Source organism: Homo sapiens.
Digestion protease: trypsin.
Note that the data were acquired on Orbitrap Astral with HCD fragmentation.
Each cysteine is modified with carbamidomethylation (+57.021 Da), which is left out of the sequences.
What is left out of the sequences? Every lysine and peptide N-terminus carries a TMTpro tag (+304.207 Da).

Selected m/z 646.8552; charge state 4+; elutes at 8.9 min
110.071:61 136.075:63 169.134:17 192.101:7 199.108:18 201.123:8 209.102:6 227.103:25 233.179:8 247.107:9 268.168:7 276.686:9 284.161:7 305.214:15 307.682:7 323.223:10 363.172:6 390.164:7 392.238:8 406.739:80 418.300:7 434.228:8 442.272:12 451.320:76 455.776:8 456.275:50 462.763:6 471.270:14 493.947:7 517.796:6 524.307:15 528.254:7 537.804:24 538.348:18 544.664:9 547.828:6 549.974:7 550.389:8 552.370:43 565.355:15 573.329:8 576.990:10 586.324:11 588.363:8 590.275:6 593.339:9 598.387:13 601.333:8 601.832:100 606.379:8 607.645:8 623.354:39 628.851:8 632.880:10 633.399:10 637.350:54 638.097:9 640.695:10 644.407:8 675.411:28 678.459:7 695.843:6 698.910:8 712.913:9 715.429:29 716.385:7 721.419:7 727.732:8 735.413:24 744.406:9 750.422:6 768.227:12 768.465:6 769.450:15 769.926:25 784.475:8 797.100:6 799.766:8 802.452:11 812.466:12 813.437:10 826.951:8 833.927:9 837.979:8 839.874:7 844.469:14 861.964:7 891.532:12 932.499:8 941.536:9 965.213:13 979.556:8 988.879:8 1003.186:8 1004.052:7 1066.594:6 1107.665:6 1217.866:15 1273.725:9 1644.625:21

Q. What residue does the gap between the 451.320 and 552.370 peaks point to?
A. The observed gap, 101.050, agrees with the residue mass of threonine (T), 101.048.

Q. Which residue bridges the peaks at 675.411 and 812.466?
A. Spacing 137.055 -> histidine (H), residue mass 137.059.

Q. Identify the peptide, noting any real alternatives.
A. LWAHVYAGAPVSSPEYTK
Confidence: 0.99

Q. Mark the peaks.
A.
immonium H 110.071
immonium Y 136.075
internal PE-CO 199.108
internal AH 209.102
internal PE 227.103
y2++ 276.686
internal PVS 284.161
intact tag 305.214
internal PEY 390.164
b4++ 406.739
b1 418.300
y1 451.320
b5++ 456.275
y5-NH3++ 462.763
y5++ 471.270
b6++ 537.804
y2 552.370
b7++ 573.329
b8++ 601.832
b9++ 637.350
b3 675.411
y3 715.429
b11++ 735.413
b12-H2O++ 769.926
a4 784.475
b4 812.466
b13-H2O++ 813.437
y4 844.469
b14-H2O++ 861.964
y5 941.536
b9 1273.725

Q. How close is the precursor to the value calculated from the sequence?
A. Calculated m/z: 646.8568; error: -2.5 ppm.